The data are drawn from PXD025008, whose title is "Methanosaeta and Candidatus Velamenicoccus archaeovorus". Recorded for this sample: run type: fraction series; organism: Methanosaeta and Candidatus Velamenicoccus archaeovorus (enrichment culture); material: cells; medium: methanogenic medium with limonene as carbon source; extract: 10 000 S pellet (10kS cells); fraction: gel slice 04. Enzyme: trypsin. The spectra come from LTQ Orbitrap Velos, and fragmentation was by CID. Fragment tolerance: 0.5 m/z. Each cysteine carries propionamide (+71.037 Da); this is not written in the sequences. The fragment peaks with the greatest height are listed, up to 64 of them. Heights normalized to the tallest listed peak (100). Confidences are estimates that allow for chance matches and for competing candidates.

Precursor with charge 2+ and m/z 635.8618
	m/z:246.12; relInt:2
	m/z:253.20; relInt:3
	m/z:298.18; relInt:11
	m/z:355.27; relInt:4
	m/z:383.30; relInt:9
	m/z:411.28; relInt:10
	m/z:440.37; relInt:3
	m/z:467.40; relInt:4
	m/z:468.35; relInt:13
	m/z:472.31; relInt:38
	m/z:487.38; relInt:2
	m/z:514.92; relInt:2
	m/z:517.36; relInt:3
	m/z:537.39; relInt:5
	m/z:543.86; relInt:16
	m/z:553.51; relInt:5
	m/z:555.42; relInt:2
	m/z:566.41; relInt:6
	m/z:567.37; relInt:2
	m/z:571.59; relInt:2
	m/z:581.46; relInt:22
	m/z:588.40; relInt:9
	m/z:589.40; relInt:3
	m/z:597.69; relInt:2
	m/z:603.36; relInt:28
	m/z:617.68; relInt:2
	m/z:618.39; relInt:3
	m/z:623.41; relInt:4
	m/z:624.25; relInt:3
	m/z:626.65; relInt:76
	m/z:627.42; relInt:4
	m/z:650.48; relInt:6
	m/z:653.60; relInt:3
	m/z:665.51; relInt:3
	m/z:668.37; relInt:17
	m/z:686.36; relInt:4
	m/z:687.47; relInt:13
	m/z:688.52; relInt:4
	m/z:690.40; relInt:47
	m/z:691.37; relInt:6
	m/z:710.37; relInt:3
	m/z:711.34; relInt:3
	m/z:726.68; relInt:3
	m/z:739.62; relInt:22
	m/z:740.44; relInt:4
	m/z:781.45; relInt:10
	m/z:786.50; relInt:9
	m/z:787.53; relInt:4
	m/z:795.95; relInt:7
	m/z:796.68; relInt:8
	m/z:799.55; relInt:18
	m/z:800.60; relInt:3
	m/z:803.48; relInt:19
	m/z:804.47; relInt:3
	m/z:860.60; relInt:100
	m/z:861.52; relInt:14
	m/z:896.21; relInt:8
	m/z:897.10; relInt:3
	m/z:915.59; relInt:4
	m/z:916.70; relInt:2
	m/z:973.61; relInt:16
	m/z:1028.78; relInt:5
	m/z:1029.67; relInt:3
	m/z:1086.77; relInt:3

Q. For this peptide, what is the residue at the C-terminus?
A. Arginine, symbol R.

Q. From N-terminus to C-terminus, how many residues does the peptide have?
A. The peptide has 12 residues.

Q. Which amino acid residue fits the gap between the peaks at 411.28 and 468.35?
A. gap=57.07; residue=glycine (G); residue mass=57.02

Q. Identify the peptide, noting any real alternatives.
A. IALIGLSMPEAR (confidence 0.99)

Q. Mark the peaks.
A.
* 246.12 = y2
* 298.18 = b3
* 383.30 = a4
* 411.28 = b4
* 440.37 = a5
* 468.35 = b5
* 472.31 = y4
* 487.38 = y9²⁺
* 543.86 = y10²⁺
* 553.51 = a6
* 581.46 = b6
* 603.36 = y5
* 626.65 = precursor-H2O²⁺
* 650.48 = b7-H2O
* 668.37 = b7
* 690.40 = y6
* 691.37 = y6 13C
* 781.45 = b8-H2O
* 786.50 = y7-NH3
* 787.53 = y7-NH3 13C
* 799.55 = b8
* 800.60 = b8 13C
* 803.48 = y7
* 804.47 = y7 13C
* 860.60 = y8
* 861.52 = y8 13C
* 973.61 = y9
* 1086.77 = y10

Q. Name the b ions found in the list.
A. b3, b4, b5, b6, b7 and b8.